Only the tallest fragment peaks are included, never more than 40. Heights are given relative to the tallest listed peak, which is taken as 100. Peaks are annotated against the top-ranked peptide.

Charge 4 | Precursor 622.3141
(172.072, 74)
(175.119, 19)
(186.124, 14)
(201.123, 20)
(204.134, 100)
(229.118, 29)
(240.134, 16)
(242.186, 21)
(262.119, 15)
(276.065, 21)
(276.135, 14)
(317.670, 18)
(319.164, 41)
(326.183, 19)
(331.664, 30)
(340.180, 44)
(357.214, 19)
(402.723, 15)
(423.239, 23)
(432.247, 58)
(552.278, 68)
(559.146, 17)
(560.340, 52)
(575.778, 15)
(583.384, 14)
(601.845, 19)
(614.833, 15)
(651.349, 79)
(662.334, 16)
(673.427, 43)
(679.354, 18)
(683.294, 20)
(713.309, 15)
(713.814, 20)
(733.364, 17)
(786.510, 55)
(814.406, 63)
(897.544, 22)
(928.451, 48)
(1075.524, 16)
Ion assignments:
204.134  y2 +GK
319.164  y3 +D
432.247  y4 +L
560.340  y5 +K
673.427  y6 +L
786.510  y7 +L
172.072  b1 +[Carbamyl]-Q
679.354  b5
340.180  b5++
575.778  b10++
713.309  b12++ +C[Carbamidomethyl]D
186.124  y2-H2O
897.544  y8-NH3
662.334  b5-NH3
331.664  b5-NH3++
733.364  b6-NH3
201.123  int. VE-CO
229.118  int. VE
242.186  int. LK
276.065  int. DC[Carbamidomethyl]
276.135  int. FQ
357.214  int. KLD
713.814  b12++ M+1
Likeliest peptide: [Carbamyl]-QLKEHAVEGDC[Carbamidomethyl]DFQLLKLDGK, 99%
Elemental formula: C107H172N30O36S; Monoisotopic mass: 2485.2271 Da; Bond coverage: 10 of 20; Protein match: Alpha-2-HS-glycoprotein (AHSG, P02765); Residues whose order the peaks leave open: L2-H5, A6-D10, C11-D12, F13-Q14, G20-K21

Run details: The sample derives from Homo sapiens. Conditions of this sample: material: lung tissue; clinical group: lung squamous cell carcinoma tumor; method: label-free LC-MS/MS, Q Exactive, basic reversed-phase fractionation; fraction: bRPLC fraction 05. The digest was prepared with trypsin. The technique used to fragment the peptides was HCD.